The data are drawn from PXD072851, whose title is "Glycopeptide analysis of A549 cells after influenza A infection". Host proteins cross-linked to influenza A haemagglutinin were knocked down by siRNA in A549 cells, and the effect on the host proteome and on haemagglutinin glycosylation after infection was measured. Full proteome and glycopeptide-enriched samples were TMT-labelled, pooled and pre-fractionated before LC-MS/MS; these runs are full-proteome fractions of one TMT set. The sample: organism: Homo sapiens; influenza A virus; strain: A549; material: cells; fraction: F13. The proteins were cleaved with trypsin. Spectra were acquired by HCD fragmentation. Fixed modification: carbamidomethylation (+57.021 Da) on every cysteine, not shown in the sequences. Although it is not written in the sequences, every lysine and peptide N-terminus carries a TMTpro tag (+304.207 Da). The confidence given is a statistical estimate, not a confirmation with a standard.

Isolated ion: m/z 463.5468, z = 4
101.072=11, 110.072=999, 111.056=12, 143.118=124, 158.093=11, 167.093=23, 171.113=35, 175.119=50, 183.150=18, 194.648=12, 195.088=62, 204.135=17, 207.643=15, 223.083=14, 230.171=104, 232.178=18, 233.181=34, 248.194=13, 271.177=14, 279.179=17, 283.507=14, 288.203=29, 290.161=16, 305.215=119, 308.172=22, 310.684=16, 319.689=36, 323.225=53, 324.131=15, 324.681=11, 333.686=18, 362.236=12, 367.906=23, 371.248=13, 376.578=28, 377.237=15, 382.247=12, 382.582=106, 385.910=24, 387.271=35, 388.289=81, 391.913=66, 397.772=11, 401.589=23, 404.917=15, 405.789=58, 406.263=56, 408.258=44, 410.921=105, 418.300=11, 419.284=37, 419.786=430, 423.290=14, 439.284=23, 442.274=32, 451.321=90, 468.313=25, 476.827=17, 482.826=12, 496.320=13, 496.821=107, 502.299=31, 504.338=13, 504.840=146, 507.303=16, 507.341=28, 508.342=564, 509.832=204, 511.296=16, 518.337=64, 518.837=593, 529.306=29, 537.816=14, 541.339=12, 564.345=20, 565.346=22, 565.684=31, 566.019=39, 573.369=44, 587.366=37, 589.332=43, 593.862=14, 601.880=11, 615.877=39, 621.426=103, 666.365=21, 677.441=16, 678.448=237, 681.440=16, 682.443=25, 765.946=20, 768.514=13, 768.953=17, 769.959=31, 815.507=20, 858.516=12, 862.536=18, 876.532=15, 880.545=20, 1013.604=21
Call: TKPTHGIGK
Estimated confidence: 99%
Elemental formula: C65[13C]21H146N16[15N]6O21 | Monoisotopic mass: 1850.1560 Da | Error: +1.2 ppm | Matched intensity: 66% | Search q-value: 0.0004 | Protein match: Large ribosomal subunit protein mL48 (MRPL48, Q96GC5) | Species: Homo sapiens
Annotation: 451.321 (y1+), 508.342 (y2+), 621.426 (y3+), 678.448 (y4+), 815.507 (y5+), 408.258 (y5++), 1013.604 (y7+), 507.303 (y7++), 362.236 (y8++++), 406.263 (b1+), 419.786 (b2++), 468.313 (b3++), 518.837 (b4++), 587.366 (b5++), 391.913 (b5+++), 615.877 (b6++), 410.921 (b6+++), 509.832 (b4-H2O++), 143.118 (internal GI-CO), 167.093 (internal HG-CO), 171.113 (internal GI), 195.088 (internal HG), 308.172 (internal HGI), 110.072 (imm. H), 305.215 (intact tag)